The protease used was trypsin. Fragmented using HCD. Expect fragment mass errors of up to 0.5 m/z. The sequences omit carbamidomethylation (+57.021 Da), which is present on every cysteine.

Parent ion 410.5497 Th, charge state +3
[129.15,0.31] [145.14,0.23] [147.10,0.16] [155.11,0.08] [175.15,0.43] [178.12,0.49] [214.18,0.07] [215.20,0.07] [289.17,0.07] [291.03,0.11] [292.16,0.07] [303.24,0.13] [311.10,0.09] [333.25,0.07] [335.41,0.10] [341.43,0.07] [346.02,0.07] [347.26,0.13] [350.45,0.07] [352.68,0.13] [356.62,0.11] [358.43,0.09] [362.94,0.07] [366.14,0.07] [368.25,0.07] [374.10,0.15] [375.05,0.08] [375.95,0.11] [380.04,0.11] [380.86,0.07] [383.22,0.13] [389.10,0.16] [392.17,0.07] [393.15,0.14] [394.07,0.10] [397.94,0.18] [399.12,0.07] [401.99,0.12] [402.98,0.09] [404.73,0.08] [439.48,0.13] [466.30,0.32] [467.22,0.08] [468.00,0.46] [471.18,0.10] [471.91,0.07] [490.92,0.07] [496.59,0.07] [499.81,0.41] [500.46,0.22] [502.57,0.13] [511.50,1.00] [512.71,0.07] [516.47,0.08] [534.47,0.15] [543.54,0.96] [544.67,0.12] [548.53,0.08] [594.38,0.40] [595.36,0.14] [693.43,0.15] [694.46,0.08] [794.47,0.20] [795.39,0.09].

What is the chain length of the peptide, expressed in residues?
Length: 11 residues.

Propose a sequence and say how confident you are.
GSSGM(ox)TVKYKR
Match probability: 0.99
Alternative assignments: n/a

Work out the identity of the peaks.
145.14 [b2] | 175.15 [y1] | 214.18 [b3-H2O] | 289.17 [b4] | 303.24 [y2] | 347.26 [y5++] | 397.94 [y6++] | 404.73 [precursor-H2O+++] | 466.30 [y3] | 467.22 [y3 M+1] | 471.18 [y7++] | 490.92 [y8-H2O++] | 499.81 [y8++] | 534.47 [y9-H2O++] | 543.54 [y9++] | 594.38 [y4] | 595.36 [y4 M+1] | 693.43 [y5] | 694.46 [y5 M+1] | 794.47 [y6] | 795.39 [y6 M+1]

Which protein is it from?
Major seminal plasma glycoprotein PSP-I (P35495), residues 104 to 114; it is shared, with other genes numbering 3.

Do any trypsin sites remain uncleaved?
Number missed: 2, directly after K8 and K10.